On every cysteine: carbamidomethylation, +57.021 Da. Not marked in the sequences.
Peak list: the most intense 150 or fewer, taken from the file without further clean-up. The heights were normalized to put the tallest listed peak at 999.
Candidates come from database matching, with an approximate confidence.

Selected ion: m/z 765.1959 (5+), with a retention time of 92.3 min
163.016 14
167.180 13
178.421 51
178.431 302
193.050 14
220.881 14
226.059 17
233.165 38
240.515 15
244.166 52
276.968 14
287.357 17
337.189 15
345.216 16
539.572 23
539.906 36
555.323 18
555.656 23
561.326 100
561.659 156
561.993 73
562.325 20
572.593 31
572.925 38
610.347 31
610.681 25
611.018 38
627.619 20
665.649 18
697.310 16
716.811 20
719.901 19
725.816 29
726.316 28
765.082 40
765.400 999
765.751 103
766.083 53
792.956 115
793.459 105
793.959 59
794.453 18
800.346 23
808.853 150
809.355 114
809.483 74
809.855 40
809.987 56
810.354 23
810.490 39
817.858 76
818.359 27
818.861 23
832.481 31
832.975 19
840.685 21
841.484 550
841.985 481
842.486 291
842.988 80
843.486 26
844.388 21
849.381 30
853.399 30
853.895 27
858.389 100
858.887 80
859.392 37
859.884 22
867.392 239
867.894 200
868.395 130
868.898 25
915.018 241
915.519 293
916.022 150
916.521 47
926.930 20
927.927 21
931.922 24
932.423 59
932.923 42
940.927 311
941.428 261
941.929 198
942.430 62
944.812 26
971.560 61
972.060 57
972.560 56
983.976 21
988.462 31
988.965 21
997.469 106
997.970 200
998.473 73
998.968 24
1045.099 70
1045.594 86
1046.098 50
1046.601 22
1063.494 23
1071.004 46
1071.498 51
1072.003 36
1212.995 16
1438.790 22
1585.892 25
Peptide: ECHKCPAPNLEGGPSVFIFPPNIKDVLM[+15.9949]ISLTPK
Estimated confidence: 0.90
Monoisotopic mass: 3820.9354 Da
Mass error: +2.0 ppm
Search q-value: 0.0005
Neutral mass: 3820.943 Da
Fragment matches: y2 = 244.166; y3 = 345.216; y14++ = 792.956; y15++ = 841.484; y15+++ = 561.326; y16++ = 915.018; y16+++ = 610.347; y17++ = 971.560; y18++ = 1045.099; b12++ = 697.310; b13++ = 725.816; b15++ = 817.858; b16++ = 867.392; b17++ = 940.927; b17+++ = 627.619; b18++ = 997.469; b19++ = 1071.004; y15-CH4SO++ = 809.483; y15-H2O++ = 832.481; b13-H2O++ = 716.811; b15-H2O++ = 808.853; b16-H2O++ = 858.389; b17-H2O++ = 931.922; b18-H2O++ = 988.462; y15+++ isotope = 561.659; y15+++ 2nd isotope = 561.993; y15+++ 3rd isotope = 562.325; y16+++ isotope = 610.681; y16+++ 2nd isotope = 611.018; b13++ isotope = 726.316; y14++ isotope = 793.459; y14++ 2nd isotope = 793.959; b15-H2O++ isotope = 809.355; b15-H2O++ 2nd isotope = 809.855; y15-CH4SO++ isotope = 809.987; b15-H2O++ 3rd isotope = 810.354; y15-CH4SO++ 2nd isotope = 810.490; b15++ isotope = 818.359; b15++ 2nd isotope = 818.861; y15-H2O++ isotope = 832.975; y15++ isotope = 841.985; y15++ 2nd isotope = 842.486; y15++ 3rd isotope = 842.988; b16-H2O++ isotope = 858.887; b16-H2O++ 2nd isotope = 859.392; b16++ isotope = 867.894; b16++ 2nd isotope = 868.395; b16++ 3rd isotope = 868.898; y16++ isotope = 915.519; y16++ 2nd isotope = 916.022; y16++ 3rd isotope = 916.521; b17++ isotope = 941.428; b17++ 2nd isotope = 941.929; b17++ 3rd isotope = 942.430; y17++ isotope = 972.060; y17++ 2nd isotope = 972.560; b18-H2O++ isotope = 988.965; b18++ isotope = 997.970; b18++ 2nd isotope = 998.473; b18++ 3rd isotope = 998.968; y18++ isotope = 1045.594; y18++ 2nd isotope = 1046.098; y18++ 3rd isotope = 1046.601; b19++ isotope = 1071.498; b19++ 2nd isotope = 1072.003

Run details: organism=Homo sapiens. The sample: material: synovial fluid, immunoprecipitated; clinical group: rheumatoid arthritis. The sample was digested using trypsin. Fragmentation: HCD; instrument: Orbitrap Fusion Lumos.